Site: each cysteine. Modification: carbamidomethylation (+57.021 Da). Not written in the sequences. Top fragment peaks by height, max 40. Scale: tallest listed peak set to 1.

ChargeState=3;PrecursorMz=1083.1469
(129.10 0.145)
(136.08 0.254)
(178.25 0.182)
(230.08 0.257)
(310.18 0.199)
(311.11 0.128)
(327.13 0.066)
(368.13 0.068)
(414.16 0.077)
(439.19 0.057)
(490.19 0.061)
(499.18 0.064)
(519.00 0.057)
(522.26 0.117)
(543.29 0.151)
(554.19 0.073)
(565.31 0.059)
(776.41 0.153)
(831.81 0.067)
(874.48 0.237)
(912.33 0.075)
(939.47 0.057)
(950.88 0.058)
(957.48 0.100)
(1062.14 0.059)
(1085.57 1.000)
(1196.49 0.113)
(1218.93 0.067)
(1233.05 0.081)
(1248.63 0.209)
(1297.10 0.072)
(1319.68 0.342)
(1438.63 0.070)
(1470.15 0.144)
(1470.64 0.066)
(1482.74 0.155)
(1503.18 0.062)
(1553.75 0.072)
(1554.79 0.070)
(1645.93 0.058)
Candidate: YM[Oxidation]GDATKPSDNPDNGDAYAYPNPVRPDYK (prob. 99%)
Modifications: oxidation on M2
Elemental formula: C141H203N37O50S
Precursor error: -0.4 ppm
Explained intensity: 68%
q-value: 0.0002
Observed mass: 3246.419 Da
Peptide ends: one end was not made by the enzyme
Residues whose order the peaks leave open: Y1-M2, D4-A5, P8-N11, P12-A17, P21-N22, P23-R25, P26-D27, Y28-K29
Peak labels:
(129.10 0.145) y1-H2O
(136.08 0.254) imm. Y
(178.25 0.182) ?
(230.08 0.257) ?
(310.18 0.199) y2
(311.11 0.128) b2
(327.13 0.066) int(DNP)
(368.13 0.068) b3
(414.16 0.077) int(PSDN)
(439.19 0.057) ?
(490.19 0.061) b5-CH4SO
(499.18 0.064) int(PDNGD)
(519.00 0.057) ?
(522.26 0.117) y4
(543.29 0.151) y9^2
(554.19 0.073) b5
(565.31 0.059) int(PVRPD)
(776.41 0.153) ?
(831.81 0.067) ?
(874.48 0.237) y7
(912.33 0.075) ?
(939.47 0.057) ?
(950.88 0.058) ?
(957.48 0.100) ?
(1062.14 0.059) ?
(1085.57 1.000) y9
(1196.49 0.113) b11
(1218.93 0.067) ?
(1233.05 0.081) y22^2
(1248.63 0.209) y10
(1297.10 0.072) y23^2
(1319.68 0.342) y11
(1438.63 0.070) ?
(1470.15 0.144) ?
(1470.64 0.066) ?
(1482.74 0.155) y12
(1503.18 0.062) ?
(1553.75 0.072) ?
(1554.79 0.070) ?
(1645.93 0.058) ?

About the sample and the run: In terms of species, the sample is from Prevotella intermedia ATCC 25611 = DSM 20706. Prevotella intermedia was fractionated into membrane, soluble, detergent-extracted inner membrane and outer membrane vesicle samples to characterise its O-glycoproteome. Some membrane and vesicle samples were partially deglycosylated with trifluoromethanesulfonic acid. Proteins were separated by SDS-PAGE into 12 gel segments, digested and analysed by LC-MS/MS. Sample conditions: strain: ATCC 25611. The protease here was trypsin. These spectra were measured on Orbitrap Fusion Lumos.